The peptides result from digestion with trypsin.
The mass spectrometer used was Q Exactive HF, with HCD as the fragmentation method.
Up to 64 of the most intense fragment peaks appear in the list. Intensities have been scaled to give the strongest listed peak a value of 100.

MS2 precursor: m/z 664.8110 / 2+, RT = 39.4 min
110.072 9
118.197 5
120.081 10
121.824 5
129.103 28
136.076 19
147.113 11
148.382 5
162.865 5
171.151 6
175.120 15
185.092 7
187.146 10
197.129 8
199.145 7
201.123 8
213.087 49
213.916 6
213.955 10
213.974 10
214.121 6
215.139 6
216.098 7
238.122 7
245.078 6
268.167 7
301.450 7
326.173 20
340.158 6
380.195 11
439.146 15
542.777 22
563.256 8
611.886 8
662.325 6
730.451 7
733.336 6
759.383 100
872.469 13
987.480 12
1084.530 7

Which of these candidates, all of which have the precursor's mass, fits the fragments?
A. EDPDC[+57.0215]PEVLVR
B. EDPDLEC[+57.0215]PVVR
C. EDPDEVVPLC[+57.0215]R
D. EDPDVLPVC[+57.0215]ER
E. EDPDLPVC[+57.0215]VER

E, namely EDPDLPVC[+57.0215]VER. b and y ions matched in the spectrum: 6 for A, 8 for B, 6 for C, 7 for D and 10 for E.

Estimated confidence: 0.99
Peak identities:
mz,ion
175.120,y1
563.256,y4
662.325,y5
759.383,y6
380.195,y6++
872.469,y7
987.480,y8
1084.530,y9
542.777,y9++
245.078,b2
439.146,b4-H2O
185.092,DP-CO internal
197.129,PV internal
213.087,DP internal
326.173,PDL internal